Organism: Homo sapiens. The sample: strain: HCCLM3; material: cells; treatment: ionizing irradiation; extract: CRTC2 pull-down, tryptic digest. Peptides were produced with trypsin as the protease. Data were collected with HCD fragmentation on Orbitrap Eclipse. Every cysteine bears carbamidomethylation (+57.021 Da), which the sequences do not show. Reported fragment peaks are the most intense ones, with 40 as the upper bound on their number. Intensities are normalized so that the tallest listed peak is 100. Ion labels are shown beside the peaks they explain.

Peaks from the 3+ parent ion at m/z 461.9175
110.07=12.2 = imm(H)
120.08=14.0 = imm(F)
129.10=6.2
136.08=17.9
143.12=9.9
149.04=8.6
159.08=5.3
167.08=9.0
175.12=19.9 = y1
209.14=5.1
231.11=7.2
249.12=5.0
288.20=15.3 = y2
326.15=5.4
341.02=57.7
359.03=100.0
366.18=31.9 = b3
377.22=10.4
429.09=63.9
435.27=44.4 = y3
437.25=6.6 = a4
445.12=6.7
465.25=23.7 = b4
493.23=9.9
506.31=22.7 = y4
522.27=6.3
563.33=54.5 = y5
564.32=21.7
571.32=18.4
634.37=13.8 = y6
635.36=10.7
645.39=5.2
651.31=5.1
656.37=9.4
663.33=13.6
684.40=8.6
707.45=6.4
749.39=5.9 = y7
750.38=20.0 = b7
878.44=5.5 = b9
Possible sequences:
#1 VEHVVADAGAFLR - very high, 99%
Molecular formula: C62H98N18O18; Monoisotopic mass: 1382.7306 Da; Precursor mass error: +0.0 ppm; Intensity explained: 40%; Bonds covered: 9 of 12; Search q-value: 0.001; Protein's organism: Homo sapiens; Measured neutral mass: 1382.731 Da; Peptide ends: one end was not made by the enzyme; Stretches of unproven order: V1-H3, V5-A6